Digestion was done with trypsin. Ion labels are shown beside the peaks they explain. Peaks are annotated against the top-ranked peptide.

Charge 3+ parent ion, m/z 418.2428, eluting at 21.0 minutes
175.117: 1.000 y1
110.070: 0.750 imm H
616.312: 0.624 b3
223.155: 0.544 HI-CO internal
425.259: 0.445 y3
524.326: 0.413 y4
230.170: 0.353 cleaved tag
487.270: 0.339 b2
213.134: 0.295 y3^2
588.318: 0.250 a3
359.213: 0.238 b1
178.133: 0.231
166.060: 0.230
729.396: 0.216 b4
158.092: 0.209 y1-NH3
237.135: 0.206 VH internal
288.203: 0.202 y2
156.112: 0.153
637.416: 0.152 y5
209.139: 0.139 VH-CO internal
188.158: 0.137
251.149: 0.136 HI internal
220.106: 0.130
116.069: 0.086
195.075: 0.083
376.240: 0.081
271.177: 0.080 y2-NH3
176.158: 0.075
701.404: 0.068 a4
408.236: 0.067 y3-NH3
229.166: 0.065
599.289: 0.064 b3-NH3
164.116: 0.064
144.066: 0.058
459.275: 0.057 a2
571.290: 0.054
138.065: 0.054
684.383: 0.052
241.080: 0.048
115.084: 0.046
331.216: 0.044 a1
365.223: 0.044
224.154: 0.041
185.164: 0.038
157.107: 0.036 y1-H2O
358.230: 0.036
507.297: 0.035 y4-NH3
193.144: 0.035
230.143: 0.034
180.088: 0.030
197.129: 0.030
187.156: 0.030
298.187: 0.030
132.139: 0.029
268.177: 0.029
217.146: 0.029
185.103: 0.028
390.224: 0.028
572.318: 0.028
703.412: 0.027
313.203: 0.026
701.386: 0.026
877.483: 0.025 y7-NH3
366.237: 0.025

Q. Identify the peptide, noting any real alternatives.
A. [TMT6plex]-EQELVHIR
Confidence: secure, 99%

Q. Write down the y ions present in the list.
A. y1, y2, y3, y4 and y5.